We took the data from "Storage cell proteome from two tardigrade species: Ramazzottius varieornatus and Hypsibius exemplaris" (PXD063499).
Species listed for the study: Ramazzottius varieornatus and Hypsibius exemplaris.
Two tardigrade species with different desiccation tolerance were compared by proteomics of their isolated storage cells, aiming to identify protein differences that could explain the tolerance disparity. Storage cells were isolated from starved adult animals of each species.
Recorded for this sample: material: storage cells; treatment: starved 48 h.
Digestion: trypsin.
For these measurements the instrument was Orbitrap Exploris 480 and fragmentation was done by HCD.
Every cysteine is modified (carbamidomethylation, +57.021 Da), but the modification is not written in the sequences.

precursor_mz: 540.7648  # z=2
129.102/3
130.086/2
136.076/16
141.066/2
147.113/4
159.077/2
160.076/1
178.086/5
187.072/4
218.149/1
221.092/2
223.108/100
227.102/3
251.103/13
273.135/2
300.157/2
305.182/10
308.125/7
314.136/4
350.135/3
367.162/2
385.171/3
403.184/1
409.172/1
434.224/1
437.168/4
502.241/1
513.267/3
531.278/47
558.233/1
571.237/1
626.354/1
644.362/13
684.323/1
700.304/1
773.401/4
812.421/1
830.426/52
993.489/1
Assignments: y_1 147.11, y_2 218.15, y_3 305.18, y_4 434.22, y_5 531.28, y_6 644.36, y_7 773.40, y_8 830.43, y_9 993.49, b_2 251.10, b_3 308.13, b_4 437.17, y_1-H2O 129.10, y_1-NH3 130.09, y_5-H2O 513.27, y_6-H2O 626.35, y_8-H2O 812.42, a_2 223.11, a_4 409.17, SA-H2O internal 141.07, SA internal 159.08, GE internal 187.07, YG internal 221.09, PE internal 227.10, GEI internal 300.16, PES internal 314.14, YGE internal 350.14, PESA internal 385.17, Imm-Y 136.08
Plausible peptides: {"SYGEIPESAK": "99%"}
Molecular formula: C47H73N11O18
Calculated mass: 1079.5135 Da
Error: +1.4 ppm
Intensity explained: 95%
Backbone bonds with an ion: 9 of 9
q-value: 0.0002
Observed mass: 1079.515 Da